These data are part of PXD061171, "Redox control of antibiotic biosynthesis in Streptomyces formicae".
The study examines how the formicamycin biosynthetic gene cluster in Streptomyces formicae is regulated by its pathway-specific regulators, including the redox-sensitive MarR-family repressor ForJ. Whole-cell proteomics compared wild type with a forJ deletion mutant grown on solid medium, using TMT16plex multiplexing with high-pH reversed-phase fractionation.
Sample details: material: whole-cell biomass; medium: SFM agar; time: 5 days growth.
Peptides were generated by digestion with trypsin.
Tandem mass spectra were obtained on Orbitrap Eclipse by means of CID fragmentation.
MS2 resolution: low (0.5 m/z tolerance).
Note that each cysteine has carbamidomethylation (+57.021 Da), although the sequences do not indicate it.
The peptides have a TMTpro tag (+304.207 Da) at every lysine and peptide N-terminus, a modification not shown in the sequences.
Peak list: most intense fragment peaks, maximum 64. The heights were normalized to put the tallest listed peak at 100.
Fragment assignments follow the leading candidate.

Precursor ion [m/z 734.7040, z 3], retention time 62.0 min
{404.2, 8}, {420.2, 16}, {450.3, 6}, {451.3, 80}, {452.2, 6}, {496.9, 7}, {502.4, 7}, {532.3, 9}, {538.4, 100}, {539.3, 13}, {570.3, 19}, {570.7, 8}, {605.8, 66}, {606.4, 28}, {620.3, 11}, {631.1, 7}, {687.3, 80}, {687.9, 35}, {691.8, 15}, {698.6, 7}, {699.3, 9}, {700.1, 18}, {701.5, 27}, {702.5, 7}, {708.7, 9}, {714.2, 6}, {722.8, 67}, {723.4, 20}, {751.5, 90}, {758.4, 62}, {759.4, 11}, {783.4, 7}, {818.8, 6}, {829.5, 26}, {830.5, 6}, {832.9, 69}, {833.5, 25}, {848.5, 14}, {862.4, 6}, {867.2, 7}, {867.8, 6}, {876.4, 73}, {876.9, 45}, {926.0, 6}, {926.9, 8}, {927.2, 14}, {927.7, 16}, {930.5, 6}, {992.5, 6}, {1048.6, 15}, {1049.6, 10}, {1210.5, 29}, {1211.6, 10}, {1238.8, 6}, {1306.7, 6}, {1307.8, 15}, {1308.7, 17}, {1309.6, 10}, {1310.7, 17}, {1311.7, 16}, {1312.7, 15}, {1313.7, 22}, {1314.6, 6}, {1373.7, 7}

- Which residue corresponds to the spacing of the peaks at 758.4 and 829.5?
  That is a gap of 71.1, so it matches alanine (A) (residue mass 71.0).

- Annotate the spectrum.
  * 451.3 = y1 +K
* 538.4 = y2 +S
* 701.5 = y3 +Y
* 758.4 = y4 +G
* 829.5 = y5 +A
* 992.5 = y6 +Y
* 496.9 = y6^2
* 532.3 = y7^2 +A
* 420.2 = b5^2
* 570.3 = b8^2 +NDA
* 1210.5 = b9 +A
* 605.8 = b9^2
* 1373.7 = b10 +Y
* 687.3 = b10^2
* 722.8 = b11^2 +A
* 751.5 = b12^2 +G
* 832.9 = b13^2 +Y
* 876.4 = b14^2 +S
* 452.2 = y1 13C
* 539.3 = y2 13C
* 702.5 = y3 13C
* 759.4 = y4 13C
* 830.5 = y5 13C
* 1211.6 = b9 13C

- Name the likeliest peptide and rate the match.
  GDQSFNDAAYAGYSK
Estimated probability: 99%

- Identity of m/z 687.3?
  The m/z 687.3 peak is b10^2, meaning the first 10 residues (GDQSFNDAAY), charge 2+.

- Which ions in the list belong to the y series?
  y1, y2, y3, y4, y5, y6 and y7.

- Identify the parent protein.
  Nucleoside ABC transporter, periplasmic nucleoside-binding protein (KY5_5017, A0A291QF21), residues 62 to 76.